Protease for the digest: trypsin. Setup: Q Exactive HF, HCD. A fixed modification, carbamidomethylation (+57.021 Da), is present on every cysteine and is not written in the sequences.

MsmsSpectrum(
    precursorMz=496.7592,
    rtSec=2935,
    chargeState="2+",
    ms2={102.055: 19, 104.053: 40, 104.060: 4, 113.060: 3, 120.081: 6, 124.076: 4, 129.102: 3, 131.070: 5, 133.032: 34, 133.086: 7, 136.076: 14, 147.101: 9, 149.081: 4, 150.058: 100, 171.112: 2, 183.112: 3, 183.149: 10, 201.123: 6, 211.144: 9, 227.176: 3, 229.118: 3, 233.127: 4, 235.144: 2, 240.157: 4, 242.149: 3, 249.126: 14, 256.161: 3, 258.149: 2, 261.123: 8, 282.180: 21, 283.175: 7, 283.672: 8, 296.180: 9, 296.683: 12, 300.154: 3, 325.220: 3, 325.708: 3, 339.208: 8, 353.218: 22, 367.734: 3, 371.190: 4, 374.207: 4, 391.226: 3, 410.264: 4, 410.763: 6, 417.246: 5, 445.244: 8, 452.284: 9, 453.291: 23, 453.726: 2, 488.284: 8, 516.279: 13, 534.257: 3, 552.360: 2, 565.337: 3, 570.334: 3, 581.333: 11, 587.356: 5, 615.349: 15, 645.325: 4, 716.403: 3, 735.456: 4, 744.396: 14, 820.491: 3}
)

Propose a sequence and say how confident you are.
1) YPLAAVEVM, firm

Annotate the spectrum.
102.055 [Imm-E]; 104.053 [Imm-M]; 136.076 [Imm-Y]; 150.058 [y1]; 171.112 [internal-AV]; 183.149 [internal-PL-CO]; 201.123 [internal-VE-CO]; 211.144 [internal-PL]; 229.118 [internal-VE]; 233.127 [a2]; 242.149 [internal-AAV]; 249.126 [y2]; 261.123 [b2]; 282.180 [internal-PLA]; 300.154 [internal-AVE]; 353.218 [internal-PLAA]; 371.190 [internal-AAVE]; 374.207 [b3]; 417.246 [a4]; 445.244 [b4]; 452.284 [internal-PLAAV]; 488.284 [a5]; 516.279 [b5]; 581.333 [internal-PLAAVE]; 587.356 [a6]; 615.349 [b6]; 744.396 [b7]